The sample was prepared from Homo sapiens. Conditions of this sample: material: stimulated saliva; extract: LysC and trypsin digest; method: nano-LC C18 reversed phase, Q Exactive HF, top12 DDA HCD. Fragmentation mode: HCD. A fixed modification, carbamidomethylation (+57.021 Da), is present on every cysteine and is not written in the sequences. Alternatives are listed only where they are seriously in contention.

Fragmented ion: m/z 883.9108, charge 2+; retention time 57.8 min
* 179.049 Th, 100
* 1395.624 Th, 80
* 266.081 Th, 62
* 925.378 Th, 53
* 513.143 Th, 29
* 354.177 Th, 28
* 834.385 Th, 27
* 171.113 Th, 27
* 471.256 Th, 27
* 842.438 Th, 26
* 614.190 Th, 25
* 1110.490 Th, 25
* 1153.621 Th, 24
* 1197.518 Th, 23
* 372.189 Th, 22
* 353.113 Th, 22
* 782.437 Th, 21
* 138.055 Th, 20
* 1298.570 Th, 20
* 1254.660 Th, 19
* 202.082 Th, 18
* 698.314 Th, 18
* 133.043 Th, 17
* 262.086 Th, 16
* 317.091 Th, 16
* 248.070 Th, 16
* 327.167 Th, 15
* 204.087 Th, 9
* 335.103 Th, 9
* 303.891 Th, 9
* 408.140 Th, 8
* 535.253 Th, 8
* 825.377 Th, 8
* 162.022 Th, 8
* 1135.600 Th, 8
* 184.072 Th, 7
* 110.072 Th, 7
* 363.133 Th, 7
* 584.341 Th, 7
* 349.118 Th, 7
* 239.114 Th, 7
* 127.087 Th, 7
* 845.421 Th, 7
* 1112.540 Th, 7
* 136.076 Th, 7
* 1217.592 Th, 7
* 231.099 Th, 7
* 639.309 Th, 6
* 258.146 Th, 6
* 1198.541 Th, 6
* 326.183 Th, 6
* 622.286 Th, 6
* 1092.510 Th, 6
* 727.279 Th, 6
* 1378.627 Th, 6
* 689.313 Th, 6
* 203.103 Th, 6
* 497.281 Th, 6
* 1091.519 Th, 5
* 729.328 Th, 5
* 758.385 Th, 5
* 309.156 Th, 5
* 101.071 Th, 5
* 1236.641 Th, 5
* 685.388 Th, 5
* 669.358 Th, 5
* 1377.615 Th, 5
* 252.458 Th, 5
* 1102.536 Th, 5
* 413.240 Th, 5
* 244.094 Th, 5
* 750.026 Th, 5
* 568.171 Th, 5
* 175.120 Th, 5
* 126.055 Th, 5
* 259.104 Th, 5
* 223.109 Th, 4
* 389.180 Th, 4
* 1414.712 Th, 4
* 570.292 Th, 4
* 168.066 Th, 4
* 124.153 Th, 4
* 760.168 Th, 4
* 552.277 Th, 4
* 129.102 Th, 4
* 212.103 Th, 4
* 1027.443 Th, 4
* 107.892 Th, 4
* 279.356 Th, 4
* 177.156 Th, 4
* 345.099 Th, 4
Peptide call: LGSNPTSGKPTITCSSC, high
PTMs: only the fixed ones | Calculated mass: 1765.7975 Da | Mass error: +5.4 ppm | Matched intensity: 68% | Cleavages seen: 13 of 16 | Protein match: Bactericidal permeability-increasing protein (BPI, P17213) | Location: 150-166 | Organism: Homo sapiens | Neutral mass: 1765.807 Da
Ion assignments:
imm C(cam)	133.043
b(2)	171.113
y(1)	179.049
SN-H2O internal	184.072
SN internal	202.082
NP internal	212.103
y(2)-H2O	248.070
b(3)	258.146
GSN internal	259.104
TC internal	262.086
y(2)	266.081
y(3)-H2O	335.103
TCS internal	349.118
y(3)	353.113
b(4)-H2O	354.177
b(4)	372.189
PTIT internal	413.240
PTSGK internal	471.256
y(4)	513.143
b(6)-H2O	552.277
b(6)	570.292
y(5)	614.190
b(7)-H2O	639.309
y(13)-H2O++	689.313
y(13)++	698.314
y(6)	727.279
b(9)	842.438
y(8)	925.378
y(10)	1110.490
b(12)-H2O	1135.600
b(12)	1153.621
y(11)	1197.518
b(13)	1254.660
y(12)	1298.570
y(13)-H2O	1377.615
y(13)-H2O iso1	1378.627
y(13)	1395.624
b(14)	1414.712